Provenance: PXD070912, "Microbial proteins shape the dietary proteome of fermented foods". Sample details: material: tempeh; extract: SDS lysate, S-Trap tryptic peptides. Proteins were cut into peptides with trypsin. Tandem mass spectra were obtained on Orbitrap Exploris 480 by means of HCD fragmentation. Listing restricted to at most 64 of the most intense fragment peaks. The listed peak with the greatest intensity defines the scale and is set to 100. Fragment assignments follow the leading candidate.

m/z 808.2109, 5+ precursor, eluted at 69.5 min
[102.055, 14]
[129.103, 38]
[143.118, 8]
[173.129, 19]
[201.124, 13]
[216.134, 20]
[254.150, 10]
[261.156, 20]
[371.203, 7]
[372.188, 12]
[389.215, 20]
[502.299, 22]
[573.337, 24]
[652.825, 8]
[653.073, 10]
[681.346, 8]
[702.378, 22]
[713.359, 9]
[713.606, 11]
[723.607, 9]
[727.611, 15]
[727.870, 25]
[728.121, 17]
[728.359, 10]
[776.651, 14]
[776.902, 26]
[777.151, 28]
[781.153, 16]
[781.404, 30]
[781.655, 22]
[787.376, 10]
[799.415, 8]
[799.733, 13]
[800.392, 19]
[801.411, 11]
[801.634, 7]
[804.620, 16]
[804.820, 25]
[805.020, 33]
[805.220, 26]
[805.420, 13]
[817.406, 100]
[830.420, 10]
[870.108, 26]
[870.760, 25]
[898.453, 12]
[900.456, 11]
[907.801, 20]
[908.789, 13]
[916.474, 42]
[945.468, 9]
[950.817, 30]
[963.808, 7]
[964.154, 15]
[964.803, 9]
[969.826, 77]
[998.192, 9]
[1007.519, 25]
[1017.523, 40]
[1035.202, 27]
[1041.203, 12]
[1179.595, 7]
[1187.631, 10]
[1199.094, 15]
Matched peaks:
- 817.406: y7
- 969.826: b26(3+)
- 916.474: y8
- 1017.523: y9
- 129.103: y1-H2O
- 805.020: p-H2O(5+) 2nd isotope
- 950.817: b25(3+)
- 805.220: p-H2O(5+) 3rd isotope
- 870.108: b23(3+)
- 804.820: p-H2O(5+) isotope
- 1007.519: b27(3+)
- 573.337: y5
- 502.299: y4
- 702.378: y6
- 216.134: b2
- 389.215: y3
- 261.156: y2
- 907.801: b24(3+)
- 173.129: int. TV-CO
- 800.392: y7-NH3
- 804.620: p-H2O(5+)
- 1199.094: b21(2+)
- 102.055: imm. E
- 799.733: b21(3+)
- 201.124: int. TV
- 898.453: y8-H2O
- 1041.203: b28(3+)
- 372.188: y3-NH3
- 1187.631: y11
- 371.203: y3-H2O
Top candidate: SKLDSQVYGDHTSQITKEHLEPNLEGLTVDEAIQNK
Match confidence: 0.90
Modified residues: none | Chemical formula: C173H278N48O63 | Calculated mass: 4036.0025 Da | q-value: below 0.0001 | Residues the ladder does not order: S1-K2, L3-E21, P22-N23, N35-K36